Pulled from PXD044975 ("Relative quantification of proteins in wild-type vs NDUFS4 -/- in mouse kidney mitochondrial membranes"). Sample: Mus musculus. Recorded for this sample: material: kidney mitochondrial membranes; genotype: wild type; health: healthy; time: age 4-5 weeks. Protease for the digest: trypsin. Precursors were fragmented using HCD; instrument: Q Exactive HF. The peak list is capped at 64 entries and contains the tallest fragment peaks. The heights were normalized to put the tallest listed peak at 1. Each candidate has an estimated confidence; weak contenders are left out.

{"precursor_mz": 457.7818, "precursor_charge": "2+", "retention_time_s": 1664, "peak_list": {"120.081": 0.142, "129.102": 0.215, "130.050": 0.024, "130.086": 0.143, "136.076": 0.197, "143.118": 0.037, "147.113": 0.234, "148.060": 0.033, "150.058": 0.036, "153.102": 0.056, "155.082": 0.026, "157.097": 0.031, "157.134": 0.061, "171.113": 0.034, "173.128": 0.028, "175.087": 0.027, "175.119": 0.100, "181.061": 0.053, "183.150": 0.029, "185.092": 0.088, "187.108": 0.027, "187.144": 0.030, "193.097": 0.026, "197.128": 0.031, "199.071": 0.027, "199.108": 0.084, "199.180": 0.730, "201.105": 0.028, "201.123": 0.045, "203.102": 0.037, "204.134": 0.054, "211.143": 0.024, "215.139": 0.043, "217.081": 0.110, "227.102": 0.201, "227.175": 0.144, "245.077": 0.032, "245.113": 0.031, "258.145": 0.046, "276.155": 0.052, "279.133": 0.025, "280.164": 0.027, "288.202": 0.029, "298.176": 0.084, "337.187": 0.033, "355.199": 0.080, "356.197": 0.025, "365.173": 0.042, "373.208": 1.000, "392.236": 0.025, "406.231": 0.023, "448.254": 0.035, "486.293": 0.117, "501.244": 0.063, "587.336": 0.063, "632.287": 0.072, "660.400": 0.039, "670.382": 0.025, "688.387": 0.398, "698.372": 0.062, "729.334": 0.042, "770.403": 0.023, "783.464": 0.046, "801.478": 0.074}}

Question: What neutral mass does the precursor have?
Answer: The calculation (m/z − 1.00728) × 2 returns 913.549 Da.

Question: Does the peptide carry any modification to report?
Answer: No, none to report.

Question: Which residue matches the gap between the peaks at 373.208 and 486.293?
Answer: The difference is 113.085, which corresponds to leucine or isoleucine (L/I), residue mass 113.084.

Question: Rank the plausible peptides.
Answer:
1. LLTTLPEK (almost certain, 99%)

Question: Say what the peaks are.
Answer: 129.102: y1-H2O; 130.086: y1-NH3; 147.113: y1; 183.150: int. LP-CO; 185.092: int. TT-H2O; 187.144: int. LT-CO; 197.128: int. LT-H2O; 199.108: int. PE-CO; 199.180: a2; 203.102: int. TT; 211.143: int. LP; 215.139: int. LT; 227.102: int. PE; 227.175: b2; 258.145: y2-H2O; 276.155: y2; 355.199: y3-H2O; 373.208: y3; 392.236: y7-H2O 2+; 486.293: y4; 587.336: y5; 670.382: y6-H2O; 688.387: y6; 783.464: y7-H2O; 801.478: y7